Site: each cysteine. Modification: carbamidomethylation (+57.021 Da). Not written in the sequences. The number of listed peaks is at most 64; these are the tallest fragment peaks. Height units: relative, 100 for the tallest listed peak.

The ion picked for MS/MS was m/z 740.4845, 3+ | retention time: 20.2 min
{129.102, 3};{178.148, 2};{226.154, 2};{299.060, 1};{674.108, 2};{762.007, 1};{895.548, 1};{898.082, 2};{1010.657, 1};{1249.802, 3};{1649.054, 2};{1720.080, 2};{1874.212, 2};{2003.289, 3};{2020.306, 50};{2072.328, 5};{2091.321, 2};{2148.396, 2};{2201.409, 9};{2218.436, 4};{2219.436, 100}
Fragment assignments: {"y14++": 762.007, "y17++ +SGK": 898.082, "y19 +PK": 2020.306, "y19++": 1010.657, "y19+++": 674.108, "y20 +K": 2148.396, "b16": 1649.054, "b17 +A": 1720.080, "y1-H2O": 129.102, "y19-NH3": 2003.289, "precursor": 2219.436}
Proposed peptides:
- AKPKSGKPKVTKAKKAAPKKK [high]
Chemical formula: C101H187N31O24
Theoretical neutral mass: 2218.4365 Da
Precursor error: -2.2 ppm
Bond coverage: 6 of 20
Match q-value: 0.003
Source protein: Histone H1.3 (H1-3, P16402)
Location: 201-221
Species: Homo sapiens
Observed mass: 2218.432 Da

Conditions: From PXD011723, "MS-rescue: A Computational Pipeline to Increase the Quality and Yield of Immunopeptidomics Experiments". The analysed material came from Homo sapiens. No protease step here; the peptides were measured undigested. The experiment used Orbitrap Fusion Lumos as its mass spectrometer.